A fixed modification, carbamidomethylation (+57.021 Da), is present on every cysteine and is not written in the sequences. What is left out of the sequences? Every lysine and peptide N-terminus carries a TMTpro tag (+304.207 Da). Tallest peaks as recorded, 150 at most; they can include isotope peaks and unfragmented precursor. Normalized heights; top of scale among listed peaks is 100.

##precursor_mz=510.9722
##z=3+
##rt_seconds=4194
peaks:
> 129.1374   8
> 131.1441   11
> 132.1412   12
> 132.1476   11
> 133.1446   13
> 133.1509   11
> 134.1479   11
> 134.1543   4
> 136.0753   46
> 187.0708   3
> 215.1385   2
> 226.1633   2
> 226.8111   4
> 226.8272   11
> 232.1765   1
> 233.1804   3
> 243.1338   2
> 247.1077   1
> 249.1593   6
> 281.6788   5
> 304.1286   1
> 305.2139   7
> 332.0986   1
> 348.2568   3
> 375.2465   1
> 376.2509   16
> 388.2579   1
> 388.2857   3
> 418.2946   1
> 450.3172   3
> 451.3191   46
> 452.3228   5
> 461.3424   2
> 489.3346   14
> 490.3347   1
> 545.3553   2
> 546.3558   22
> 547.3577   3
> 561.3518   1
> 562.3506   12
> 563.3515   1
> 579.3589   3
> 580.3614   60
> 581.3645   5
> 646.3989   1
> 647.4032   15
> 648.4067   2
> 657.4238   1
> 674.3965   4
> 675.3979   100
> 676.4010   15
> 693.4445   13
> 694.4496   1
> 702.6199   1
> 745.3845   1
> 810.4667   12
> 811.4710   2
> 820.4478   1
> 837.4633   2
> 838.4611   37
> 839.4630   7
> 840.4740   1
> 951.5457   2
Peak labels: [(451.3191, "y1 +K"), (226.1633, "y1²⁺"), (580.3614, "y2 +E"), (693.4445, "y3 +L"), (376.2509, "b1 +A"), (489.3346, "b2 +L"), (546.3558, "b3 +G"), (675.3979, "b4 +E"), (838.4611, "b5 +Y"), (951.5457, "b6 +L"), (562.3506, "y2-H2O"), (281.6788, "y2-H2O²⁺"), (820.4478, "b5-H2O"), (348.2568, "a1"), (461.3424, "a2"), (647.4032, "a4"), (810.4667, "a5"), (187.0708, "internal-GE"), (215.1385, "internal-LE-CO"), (243.1338, "internal-LE"), (136.0753, "immonium Y"), (305.2139, "whole tag"), (129.1374, "reporter"), (131.1441, "reporter"), (132.1412, "reporter"), (132.1476, "reporter"), (133.1446, "reporter"), (133.1509, "reporter"), (134.1479, "reporter"), (134.1543, "reporter"), (452.3228, "y1 13C"), (490.3347, "b2 13C"), (547.3577, "b3 13C"), (563.3515, "y2-H2O 13C"), (581.3645, "y2 13C"), (648.4067, "a4 13C"), (676.4010, "b4 13C"), (694.4496, "y3 13C"), (811.4710, "a5 13C"), (839.4630, "b5 13C"), (840.4740, "b5 13C2")]
Potential peptides:
  ALGEYLEK, near certain
Molecular formula: C58[13C]14H117N11[15N]4O20
Precursor error: -0.2 ppm
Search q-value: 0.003
From protein: Uncharacterized protein (AZI86_10540, A0A150WLD9)
Residues: 550-557

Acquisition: Digestion: trypsin. For these measurements the instrument was Orbitrap Fusion Lumos.